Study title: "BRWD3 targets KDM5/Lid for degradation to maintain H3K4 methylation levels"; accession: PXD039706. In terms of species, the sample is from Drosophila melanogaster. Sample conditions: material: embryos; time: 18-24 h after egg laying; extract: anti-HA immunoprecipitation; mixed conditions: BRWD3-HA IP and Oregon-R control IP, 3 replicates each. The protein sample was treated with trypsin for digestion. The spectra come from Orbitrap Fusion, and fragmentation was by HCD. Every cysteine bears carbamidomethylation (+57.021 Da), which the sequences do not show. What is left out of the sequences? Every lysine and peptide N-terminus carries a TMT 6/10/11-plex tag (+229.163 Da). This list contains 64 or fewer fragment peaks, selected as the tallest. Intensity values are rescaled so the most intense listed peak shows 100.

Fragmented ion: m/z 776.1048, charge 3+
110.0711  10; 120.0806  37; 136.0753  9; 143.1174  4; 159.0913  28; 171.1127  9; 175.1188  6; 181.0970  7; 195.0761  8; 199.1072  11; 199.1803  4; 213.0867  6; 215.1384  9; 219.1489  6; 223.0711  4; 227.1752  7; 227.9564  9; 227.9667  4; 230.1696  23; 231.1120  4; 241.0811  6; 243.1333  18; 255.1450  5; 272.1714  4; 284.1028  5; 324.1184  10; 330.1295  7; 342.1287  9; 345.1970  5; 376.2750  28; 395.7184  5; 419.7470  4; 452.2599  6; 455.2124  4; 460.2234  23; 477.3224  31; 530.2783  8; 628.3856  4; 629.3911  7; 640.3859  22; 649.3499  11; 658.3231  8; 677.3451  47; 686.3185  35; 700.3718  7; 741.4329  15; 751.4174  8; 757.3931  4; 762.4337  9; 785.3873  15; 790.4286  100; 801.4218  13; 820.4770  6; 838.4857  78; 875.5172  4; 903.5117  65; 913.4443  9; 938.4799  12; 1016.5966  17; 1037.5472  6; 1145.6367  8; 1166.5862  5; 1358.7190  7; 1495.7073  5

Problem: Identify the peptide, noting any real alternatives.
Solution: ENGFLILEETLPTYTK (confidence 99%)

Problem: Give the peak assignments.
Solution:
y1: 376.2750
y2: 477.3224
y3: 640.3859
y4: 741.4329
y5: 838.4857
y5 2+: 419.7470
b3: 530.2783
b4: 677.3451
b5: 790.4286
b6: 903.5117
b7: 1016.5966
b8: 1145.6367
y5-H2O: 820.4770
a4: 649.3499
a5: 762.4337
a6: 875.5172
internal-PT-CO: 171.1127
internal-PT-H2O: 181.0970
internal-PT: 199.1072
internal-LI-CO: 199.1803
internal-TL: 215.1384
internal-LI: 227.1752
internal-LE: 243.1333
imm. F: 120.0806
imm. Y: 136.0753
intact tag: 230.1696

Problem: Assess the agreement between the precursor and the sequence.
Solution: The calculated m/z equals 776.1031; accordingly, the error equals +2.2 ppm.

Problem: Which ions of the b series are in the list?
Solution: b3, b4, b5, b6, b7 and b8.

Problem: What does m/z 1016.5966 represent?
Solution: What appears at m/z 1016.5966 is b7, namely the first 7 residues (ENGFLIL), charge 1+.

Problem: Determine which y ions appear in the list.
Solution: y1, y2, y3, y4 and y5.